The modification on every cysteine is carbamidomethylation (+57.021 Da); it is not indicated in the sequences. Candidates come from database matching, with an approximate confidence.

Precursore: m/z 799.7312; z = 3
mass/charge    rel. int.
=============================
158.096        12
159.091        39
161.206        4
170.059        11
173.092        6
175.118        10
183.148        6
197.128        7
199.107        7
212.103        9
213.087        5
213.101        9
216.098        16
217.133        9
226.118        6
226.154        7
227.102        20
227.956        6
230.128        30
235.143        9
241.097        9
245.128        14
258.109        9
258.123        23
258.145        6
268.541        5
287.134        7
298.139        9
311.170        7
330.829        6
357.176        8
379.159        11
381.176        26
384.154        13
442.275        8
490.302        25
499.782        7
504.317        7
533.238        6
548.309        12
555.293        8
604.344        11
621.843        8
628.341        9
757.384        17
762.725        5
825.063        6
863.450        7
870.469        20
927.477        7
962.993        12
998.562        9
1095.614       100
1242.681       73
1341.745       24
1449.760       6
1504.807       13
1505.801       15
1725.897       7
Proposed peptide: WASQAEGYYVFPKLEGELGPR (prob. 0.99)
Modified residues: none
Molecular formula: C112H161N27O32
Calculated monoisotopic mass: 2396.1801 Da
Mass error: -3.5 ppm
Bonds covered: 13 of 20
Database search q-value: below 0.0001
From protein: 8-amino-7-oxononanoate synthase (Fjoh_2419, A5FH75)
Neutral mass: 2396.172 Da
What each peak is: 159.09 is imm W, 175.12 is y1, 216.10 is internal SQ, 217.13 is internal FP-CO, 226.15 is internal PK, 230.13 is a2, 245.13 is internal FP, 258.11 is internal AEG, 258.12 is b2, 287.13 is internal ASQ, 357.18 is internal GELG, 384.15 is internal GYY, 442.28 is y4, 499.78 is y9++, 548.31 is y10++, 621.84 is y11++, 628.34 is y6, 757.38 is y7, 870.47 is y8, 927.48 is y16++, 962.99 is y17++, 998.56 is y9, 1095.61 is y10, 1242.68 is y11, 1341.75 is y12, 1504.81 is y13, 1505.80 is y13 isotope

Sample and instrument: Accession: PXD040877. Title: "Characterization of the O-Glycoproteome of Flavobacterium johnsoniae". Source organism: Flavobacterium johnsoniae UW101. Experimental condition: strain: UW101; extract: SDS-PAGE gel bands, trypsin digest. Proteins were cut into peptides with trypsin. MS used: Orbitrap Fusion Lumos.